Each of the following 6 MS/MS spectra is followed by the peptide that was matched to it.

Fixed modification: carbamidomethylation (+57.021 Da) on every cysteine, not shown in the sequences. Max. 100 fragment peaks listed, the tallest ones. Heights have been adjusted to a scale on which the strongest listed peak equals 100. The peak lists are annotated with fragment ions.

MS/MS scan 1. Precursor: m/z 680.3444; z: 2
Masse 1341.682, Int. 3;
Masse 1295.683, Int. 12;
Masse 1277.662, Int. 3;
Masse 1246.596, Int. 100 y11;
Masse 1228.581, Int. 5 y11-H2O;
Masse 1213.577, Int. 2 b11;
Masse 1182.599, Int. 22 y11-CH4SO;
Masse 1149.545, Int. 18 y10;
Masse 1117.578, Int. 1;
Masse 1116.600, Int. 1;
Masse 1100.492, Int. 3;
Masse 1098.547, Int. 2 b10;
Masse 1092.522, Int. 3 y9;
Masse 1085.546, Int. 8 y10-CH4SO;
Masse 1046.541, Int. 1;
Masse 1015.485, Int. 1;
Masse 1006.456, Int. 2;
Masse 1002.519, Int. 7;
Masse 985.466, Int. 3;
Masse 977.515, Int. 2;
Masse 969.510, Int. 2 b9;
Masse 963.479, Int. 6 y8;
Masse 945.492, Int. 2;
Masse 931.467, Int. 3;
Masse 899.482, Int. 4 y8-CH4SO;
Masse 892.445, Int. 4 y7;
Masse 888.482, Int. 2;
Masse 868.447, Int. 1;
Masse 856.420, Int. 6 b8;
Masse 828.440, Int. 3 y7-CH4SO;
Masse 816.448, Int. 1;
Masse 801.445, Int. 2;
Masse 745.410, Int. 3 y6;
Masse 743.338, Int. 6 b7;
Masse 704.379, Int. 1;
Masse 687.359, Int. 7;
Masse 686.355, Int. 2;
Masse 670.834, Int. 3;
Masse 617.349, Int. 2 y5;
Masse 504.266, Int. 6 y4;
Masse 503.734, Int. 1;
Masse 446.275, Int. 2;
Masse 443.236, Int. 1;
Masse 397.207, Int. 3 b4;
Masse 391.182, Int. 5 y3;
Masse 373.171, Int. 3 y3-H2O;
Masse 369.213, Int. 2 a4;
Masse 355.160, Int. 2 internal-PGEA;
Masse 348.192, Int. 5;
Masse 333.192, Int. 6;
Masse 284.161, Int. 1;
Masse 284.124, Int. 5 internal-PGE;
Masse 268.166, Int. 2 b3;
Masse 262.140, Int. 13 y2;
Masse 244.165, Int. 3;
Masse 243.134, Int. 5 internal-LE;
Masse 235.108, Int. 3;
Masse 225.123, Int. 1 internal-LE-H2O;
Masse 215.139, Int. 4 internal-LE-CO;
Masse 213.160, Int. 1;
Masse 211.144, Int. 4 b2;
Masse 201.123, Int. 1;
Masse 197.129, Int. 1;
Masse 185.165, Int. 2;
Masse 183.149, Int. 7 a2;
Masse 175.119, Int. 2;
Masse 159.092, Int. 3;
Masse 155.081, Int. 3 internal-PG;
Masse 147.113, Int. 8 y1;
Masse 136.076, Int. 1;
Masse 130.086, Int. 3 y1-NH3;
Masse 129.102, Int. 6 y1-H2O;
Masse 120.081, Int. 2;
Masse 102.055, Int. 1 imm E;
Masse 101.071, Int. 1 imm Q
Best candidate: LPGEAM[Oxidation]QILEDK
Match confidence: almost certain
Mods: oxidation on M6
Molecular formula: C58H98N14O21S
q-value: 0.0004
Precursor neutral mass: 1358.674 Da
Stretches of unproven order: none

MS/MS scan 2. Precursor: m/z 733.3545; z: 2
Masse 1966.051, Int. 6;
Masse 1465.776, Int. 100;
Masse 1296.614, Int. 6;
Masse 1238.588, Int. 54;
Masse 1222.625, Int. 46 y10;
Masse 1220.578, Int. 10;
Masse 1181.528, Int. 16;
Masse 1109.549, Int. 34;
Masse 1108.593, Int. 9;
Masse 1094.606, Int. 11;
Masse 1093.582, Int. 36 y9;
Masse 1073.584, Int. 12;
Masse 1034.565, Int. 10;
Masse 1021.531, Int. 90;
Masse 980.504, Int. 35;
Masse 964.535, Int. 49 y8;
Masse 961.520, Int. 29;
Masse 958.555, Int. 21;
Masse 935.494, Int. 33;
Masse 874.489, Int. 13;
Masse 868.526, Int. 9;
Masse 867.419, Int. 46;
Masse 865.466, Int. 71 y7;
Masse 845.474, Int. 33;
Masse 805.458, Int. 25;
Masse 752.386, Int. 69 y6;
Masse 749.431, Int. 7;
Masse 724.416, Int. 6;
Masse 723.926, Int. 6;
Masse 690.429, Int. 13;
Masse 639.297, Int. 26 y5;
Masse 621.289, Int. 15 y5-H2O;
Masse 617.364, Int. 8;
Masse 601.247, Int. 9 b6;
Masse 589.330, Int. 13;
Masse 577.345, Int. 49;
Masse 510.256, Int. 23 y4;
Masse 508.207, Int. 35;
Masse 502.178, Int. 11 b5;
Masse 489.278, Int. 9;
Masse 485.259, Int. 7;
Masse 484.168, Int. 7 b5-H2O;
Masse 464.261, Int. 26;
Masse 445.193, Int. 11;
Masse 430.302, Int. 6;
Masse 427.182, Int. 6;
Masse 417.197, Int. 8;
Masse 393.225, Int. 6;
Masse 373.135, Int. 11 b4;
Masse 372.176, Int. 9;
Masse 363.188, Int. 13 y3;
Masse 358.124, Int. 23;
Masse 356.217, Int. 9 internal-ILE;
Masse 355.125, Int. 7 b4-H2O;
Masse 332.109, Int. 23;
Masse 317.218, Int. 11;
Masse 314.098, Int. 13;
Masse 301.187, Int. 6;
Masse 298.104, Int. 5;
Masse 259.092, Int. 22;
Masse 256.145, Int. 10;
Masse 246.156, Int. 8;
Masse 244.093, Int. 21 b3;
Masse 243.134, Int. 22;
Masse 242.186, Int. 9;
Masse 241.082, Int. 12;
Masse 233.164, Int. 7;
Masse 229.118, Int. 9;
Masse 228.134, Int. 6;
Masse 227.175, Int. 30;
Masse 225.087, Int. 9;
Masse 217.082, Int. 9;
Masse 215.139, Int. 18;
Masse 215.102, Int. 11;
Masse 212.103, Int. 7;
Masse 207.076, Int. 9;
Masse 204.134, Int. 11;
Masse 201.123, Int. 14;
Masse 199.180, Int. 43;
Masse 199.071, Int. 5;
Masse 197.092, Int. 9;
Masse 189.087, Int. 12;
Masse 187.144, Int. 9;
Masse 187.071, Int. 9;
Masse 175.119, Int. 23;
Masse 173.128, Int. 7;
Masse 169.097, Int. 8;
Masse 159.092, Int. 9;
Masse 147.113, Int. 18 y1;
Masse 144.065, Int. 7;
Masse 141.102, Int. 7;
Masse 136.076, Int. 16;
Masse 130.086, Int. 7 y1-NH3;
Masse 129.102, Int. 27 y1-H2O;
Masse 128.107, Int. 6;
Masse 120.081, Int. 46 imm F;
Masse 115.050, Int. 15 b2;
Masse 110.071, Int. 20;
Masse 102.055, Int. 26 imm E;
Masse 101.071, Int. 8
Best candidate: GGEEEVILEFTDK
Match confidence: almost certain
Mods: none
Molecular formula: C64H100N14O25
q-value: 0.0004
Precursor neutral mass: 1464.694 Da
Stretches of unproven order: T11-D12

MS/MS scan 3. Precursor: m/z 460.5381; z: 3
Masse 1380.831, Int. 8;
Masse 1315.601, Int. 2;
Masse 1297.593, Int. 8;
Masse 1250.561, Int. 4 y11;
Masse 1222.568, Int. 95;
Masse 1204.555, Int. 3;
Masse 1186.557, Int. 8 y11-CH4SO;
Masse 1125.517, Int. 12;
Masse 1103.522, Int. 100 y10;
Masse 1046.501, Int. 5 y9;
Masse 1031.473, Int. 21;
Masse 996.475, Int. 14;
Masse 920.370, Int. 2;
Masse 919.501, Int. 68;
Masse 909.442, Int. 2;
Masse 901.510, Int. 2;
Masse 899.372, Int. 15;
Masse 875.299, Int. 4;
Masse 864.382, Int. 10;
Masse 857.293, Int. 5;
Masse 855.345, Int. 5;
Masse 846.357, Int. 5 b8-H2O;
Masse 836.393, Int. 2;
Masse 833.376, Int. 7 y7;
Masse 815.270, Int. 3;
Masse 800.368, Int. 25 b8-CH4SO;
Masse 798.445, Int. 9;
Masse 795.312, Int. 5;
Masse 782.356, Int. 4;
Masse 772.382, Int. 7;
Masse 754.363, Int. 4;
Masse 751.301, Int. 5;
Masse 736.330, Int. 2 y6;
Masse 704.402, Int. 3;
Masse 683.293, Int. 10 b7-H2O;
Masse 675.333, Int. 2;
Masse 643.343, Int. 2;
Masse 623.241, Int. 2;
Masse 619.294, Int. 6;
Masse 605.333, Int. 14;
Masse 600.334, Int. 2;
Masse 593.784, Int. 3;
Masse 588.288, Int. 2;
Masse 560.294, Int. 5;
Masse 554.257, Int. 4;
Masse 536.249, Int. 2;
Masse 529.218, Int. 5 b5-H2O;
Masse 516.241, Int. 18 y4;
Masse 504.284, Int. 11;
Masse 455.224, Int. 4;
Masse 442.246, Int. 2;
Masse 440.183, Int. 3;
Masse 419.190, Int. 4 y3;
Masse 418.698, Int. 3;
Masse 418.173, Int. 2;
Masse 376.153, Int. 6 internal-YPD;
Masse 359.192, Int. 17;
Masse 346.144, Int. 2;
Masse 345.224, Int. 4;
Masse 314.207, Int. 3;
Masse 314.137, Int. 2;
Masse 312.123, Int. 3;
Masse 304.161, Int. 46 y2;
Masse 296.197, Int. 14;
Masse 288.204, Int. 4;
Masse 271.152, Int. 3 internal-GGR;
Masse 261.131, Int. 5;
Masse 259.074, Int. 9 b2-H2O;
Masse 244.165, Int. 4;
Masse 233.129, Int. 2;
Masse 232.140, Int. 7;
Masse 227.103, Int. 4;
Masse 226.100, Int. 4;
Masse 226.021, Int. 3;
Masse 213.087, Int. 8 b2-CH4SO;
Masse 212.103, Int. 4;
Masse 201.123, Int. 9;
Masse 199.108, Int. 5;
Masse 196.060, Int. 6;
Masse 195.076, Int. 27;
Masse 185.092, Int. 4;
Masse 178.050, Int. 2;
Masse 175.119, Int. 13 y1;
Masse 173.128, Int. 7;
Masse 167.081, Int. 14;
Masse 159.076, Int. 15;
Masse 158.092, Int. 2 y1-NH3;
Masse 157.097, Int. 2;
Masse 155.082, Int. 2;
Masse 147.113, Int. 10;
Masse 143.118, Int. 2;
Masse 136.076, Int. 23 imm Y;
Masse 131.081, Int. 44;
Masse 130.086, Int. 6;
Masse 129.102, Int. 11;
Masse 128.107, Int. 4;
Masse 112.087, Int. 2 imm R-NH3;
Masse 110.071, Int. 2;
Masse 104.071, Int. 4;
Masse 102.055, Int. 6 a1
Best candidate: EM[Oxidation]GGRPGYPDER
Match confidence: almost certain
Mods: oxidation on M2
Molecular formula: C56H86N18O21S
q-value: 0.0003
Precursor neutral mass: 1378.592 Da
Stretches of unproven order: G4-R5, G7-Y8

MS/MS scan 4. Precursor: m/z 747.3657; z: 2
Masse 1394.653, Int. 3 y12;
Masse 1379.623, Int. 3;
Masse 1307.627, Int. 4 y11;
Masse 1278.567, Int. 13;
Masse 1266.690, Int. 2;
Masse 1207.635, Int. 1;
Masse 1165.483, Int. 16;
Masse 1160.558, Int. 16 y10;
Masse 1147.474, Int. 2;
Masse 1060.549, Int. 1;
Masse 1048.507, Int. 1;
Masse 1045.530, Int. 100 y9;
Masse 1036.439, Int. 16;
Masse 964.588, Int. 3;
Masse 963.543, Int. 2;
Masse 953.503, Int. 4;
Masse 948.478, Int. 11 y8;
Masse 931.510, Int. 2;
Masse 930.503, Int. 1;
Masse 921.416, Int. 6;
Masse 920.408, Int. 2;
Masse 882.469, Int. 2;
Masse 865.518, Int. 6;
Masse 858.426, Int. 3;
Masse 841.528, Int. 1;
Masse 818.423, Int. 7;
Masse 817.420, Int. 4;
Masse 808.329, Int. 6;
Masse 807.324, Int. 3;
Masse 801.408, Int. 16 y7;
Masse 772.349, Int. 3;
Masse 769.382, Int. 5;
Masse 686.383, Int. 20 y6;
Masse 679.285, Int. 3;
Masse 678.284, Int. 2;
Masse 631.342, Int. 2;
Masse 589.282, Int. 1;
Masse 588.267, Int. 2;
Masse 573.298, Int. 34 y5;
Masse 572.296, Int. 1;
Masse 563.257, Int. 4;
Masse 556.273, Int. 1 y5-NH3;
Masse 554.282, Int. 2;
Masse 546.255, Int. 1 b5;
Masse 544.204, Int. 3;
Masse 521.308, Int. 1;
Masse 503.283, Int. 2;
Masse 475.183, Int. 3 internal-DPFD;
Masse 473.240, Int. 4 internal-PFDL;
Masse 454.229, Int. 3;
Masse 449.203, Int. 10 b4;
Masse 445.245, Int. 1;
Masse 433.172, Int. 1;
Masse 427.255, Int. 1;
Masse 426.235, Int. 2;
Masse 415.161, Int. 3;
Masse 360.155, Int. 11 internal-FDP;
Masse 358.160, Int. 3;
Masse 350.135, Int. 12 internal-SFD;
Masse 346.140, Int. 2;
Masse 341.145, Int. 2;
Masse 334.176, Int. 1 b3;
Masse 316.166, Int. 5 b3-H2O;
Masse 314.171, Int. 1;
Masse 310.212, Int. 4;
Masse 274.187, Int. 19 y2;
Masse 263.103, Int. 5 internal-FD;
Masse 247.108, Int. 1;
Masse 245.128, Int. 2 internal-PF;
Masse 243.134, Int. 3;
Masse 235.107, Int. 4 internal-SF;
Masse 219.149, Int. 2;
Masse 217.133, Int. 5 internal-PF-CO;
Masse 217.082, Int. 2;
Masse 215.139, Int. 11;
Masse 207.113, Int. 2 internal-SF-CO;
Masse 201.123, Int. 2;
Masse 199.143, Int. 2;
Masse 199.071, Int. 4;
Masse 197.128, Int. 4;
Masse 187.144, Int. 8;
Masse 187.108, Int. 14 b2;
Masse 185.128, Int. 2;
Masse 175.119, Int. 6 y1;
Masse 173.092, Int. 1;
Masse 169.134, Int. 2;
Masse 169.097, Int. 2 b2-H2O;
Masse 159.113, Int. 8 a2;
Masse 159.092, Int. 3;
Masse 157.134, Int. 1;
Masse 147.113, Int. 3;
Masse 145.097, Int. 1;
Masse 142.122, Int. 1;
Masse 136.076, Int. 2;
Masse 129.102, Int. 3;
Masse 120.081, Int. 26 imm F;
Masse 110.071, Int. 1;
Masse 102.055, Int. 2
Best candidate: VSFDPFDLPSDVR
Match confidence: almost certain
Mods: none
Molecular formula: C68H100N16O22
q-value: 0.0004
Precursor neutral mass: 1492.717 Da
Stretches of unproven order: P9-D11

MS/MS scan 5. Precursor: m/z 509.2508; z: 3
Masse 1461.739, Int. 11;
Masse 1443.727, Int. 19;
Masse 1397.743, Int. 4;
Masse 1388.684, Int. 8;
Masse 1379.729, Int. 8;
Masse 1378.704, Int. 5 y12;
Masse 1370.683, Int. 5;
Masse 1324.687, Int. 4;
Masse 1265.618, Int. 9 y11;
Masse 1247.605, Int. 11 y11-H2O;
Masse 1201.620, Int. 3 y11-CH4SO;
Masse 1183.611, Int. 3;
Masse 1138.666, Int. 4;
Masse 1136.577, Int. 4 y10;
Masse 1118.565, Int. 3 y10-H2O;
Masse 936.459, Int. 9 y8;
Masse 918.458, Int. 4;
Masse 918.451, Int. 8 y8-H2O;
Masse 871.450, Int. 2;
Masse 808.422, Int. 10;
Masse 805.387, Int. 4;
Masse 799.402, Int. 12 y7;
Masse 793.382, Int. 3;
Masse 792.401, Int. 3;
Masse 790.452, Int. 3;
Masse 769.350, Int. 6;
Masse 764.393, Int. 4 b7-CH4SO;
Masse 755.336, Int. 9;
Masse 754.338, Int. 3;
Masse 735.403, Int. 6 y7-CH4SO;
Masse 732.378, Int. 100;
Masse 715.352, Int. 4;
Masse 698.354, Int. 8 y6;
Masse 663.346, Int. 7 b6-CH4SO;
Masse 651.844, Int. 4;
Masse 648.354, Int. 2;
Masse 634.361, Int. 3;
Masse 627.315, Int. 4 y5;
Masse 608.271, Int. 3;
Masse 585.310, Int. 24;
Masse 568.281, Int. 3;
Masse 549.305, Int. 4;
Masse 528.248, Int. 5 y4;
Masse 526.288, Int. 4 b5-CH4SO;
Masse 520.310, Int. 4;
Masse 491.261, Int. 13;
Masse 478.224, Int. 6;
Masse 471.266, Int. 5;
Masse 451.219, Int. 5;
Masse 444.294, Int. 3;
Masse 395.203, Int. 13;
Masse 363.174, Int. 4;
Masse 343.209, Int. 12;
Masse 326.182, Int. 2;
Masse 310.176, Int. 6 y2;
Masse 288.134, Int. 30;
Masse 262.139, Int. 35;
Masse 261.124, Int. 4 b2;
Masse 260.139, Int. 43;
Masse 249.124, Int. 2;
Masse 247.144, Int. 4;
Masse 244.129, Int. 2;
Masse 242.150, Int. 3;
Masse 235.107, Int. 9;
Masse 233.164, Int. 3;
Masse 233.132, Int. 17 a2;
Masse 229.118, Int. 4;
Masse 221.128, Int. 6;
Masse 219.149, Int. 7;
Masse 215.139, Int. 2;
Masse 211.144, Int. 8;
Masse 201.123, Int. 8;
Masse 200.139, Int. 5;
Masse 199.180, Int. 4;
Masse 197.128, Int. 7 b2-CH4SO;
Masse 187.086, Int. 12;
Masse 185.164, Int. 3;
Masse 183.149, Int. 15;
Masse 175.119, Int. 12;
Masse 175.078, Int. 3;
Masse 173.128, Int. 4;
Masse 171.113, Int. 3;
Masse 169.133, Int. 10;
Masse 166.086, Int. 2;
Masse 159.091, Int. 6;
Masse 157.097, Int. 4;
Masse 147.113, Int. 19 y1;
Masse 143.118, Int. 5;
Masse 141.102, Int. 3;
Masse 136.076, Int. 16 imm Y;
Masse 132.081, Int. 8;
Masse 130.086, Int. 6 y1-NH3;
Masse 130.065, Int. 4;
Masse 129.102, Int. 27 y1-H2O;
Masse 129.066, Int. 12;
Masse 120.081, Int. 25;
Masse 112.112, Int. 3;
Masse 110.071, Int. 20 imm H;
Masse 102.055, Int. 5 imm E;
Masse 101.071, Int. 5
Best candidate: M[Oxidation]IESLHTAVAM[Oxidation]YK
Match confidence: almost certain
Mods: oxidation on M1 and oxidation on M11
Molecular formula: C66H108N16O21S2
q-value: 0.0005
Precursor neutral mass: 1524.731 Da
Stretches of unproven order: S4-L5, A10-M11

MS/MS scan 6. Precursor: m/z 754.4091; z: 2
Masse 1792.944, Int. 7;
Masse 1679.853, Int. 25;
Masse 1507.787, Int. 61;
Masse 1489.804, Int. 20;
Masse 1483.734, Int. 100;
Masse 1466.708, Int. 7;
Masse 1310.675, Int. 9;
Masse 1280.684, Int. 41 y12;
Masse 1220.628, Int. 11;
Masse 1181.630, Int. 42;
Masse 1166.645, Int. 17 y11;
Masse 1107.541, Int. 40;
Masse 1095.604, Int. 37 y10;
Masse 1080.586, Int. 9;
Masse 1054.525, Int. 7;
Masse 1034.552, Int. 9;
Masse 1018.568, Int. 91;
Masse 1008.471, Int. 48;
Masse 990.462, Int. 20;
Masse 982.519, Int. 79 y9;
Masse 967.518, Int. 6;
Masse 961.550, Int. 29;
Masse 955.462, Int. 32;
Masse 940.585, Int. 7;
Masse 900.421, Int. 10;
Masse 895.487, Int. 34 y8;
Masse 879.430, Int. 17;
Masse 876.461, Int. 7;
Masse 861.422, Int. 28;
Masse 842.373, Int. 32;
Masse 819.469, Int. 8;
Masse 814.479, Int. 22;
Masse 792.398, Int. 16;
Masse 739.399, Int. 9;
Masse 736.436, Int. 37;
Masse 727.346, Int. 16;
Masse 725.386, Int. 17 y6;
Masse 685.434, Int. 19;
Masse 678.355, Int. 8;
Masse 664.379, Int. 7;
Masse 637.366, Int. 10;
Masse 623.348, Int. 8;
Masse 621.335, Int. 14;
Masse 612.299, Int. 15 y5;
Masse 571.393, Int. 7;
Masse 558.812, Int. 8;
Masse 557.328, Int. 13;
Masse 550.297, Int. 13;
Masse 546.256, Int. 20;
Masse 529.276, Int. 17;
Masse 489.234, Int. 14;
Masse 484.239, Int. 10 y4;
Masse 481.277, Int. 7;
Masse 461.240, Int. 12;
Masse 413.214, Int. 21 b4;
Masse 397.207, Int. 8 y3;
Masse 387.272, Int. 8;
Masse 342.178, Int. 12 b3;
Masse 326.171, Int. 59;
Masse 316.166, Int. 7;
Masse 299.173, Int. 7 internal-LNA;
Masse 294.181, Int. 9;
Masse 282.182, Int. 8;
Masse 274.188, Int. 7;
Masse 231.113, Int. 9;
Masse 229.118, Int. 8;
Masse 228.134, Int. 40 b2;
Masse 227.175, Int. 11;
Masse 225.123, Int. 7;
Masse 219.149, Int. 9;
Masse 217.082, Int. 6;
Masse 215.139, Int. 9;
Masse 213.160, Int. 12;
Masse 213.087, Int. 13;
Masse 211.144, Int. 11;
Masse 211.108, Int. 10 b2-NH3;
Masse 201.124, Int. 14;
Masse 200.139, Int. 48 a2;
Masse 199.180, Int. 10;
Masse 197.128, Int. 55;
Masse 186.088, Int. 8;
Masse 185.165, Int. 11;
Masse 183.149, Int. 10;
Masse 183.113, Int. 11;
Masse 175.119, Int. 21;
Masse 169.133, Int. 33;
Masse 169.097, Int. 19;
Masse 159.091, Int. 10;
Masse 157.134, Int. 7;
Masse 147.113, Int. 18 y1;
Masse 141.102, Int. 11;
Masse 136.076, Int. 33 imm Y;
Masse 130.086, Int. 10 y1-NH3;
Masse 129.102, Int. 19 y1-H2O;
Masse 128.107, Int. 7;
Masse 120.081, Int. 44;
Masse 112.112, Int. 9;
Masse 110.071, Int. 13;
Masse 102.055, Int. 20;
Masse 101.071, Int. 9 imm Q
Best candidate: NLNALSGLIQSYSK
Match confidence: almost certain
Mods: none
Molecular formula: C66H110N18O22
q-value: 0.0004
Precursor neutral mass: 1506.804 Da
Stretches of unproven order: N1-L2, G7-L8, Y12-S13

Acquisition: The sample originates from Nicotiana benthamiana. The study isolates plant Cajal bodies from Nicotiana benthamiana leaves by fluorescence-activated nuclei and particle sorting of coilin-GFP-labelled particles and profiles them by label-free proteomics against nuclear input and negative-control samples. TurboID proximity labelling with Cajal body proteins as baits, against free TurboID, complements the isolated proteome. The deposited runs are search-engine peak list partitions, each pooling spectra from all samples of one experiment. Protease used: trypsin. The software merged each recognised isotope cluster into one peak at charge 1.